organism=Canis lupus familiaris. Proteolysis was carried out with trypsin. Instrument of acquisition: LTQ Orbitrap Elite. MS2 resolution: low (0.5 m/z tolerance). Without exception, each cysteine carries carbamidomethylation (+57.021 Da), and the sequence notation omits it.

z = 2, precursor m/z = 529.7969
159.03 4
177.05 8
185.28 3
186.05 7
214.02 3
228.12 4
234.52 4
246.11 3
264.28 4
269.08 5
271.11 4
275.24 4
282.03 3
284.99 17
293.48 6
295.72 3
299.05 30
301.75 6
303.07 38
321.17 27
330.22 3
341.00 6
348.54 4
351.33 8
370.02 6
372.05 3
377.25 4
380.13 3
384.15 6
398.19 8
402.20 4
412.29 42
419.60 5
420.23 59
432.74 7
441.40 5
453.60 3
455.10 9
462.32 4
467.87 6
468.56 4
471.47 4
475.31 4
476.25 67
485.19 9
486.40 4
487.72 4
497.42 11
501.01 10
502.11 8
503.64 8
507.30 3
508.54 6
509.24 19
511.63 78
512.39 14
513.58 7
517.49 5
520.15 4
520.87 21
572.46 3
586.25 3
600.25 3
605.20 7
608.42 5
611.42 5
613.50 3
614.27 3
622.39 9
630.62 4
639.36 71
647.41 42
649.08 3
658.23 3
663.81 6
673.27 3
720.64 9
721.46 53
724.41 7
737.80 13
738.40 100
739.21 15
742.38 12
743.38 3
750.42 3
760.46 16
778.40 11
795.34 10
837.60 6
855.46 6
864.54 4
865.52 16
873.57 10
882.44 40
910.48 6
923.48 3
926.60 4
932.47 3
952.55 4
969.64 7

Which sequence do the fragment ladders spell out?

The precursor at m/z 529.7969, charge 2+, has a neutral mass of 1057.579 Da.

y ions in order from the C-terminus, measured from water plus a proton (19.018):
y2 177.05: +158.03 = perhaps A + S, or G + T (order unknown)
y3 264.28: +87.23 = S
y4 321.17: +56.89 = G
y5 420.23: +99.06 = V
y7 647.41: +227.18 = perhaps A + R, or K/Q + V, or L/I + N (order unknown)
y8 760.46: +113.05 = L/I
y9 873.57: +113.11 = L/I
Beyond the last y ion, up to the whole peptide (MH+): 185.02 = perhaps A + N, or G + K/Q (order unknown)

In the b series, reading runs from the N-terminus and begins at a proton (1.007):
b2 186.05: +185.04 = perhaps A + N, or G + K/Q (order unknown)
b3 299.05: +113.00 = L/I
b4 412.29: +113.24 = L/I
b6 639.36: +227.07 = perhaps A + R, or K/Q + V, or L/I + N (order unknown)
b7 738.40: +99.04 = V
b9 882.44: +144.04 = perhaps G + S (order unknown)
b10 969.64: +87.20 = S
Last b ion to whole peptide (MH+, less water): 70.94 = A

Putting the steps together: {185.04}LL{227.07}VGSSA. This is not a full sequence. L = Leu or Ile.

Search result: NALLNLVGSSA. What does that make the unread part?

185.04 Da is NA, whose residues add up to 185.080.
227.07 Da is NL, whose residues add up to 227.127.
Its calculated mass is 1057.577 Da, and the precursor gives 1057.579.

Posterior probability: 99%
Labelled peaks: 177.05 = y(2), 186.05 = b(2), 246.11 = y(3)-H2O, 264.28 = y(3), 271.11 = a(3), 299.05 = b(3), 321.17 = y(4), 402.20 = y(5)-H2O, 412.29 = b(4), 420.23 = y(5), 509.24 = b(5)-NH3, 520.87 = precursor-H2O 2+, 622.39 = b(6)-NH3, 639.36 = b(6), 647.41 = y(7), 721.46 = b(7)-NH3, 738.40 = b(7), 739.21 = b(7) M+1, 742.38 = y(8)-H2O, 760.46 = y(8), 778.40 = b(8)-NH3, 864.54 = b(9)-H2O, 865.52 = b(9)-NH3, 873.57 = y(9), 882.44 = b(9), 926.60 = y(10)-H2O, 952.55 = b(10)-NH3, 969.64 = b(10)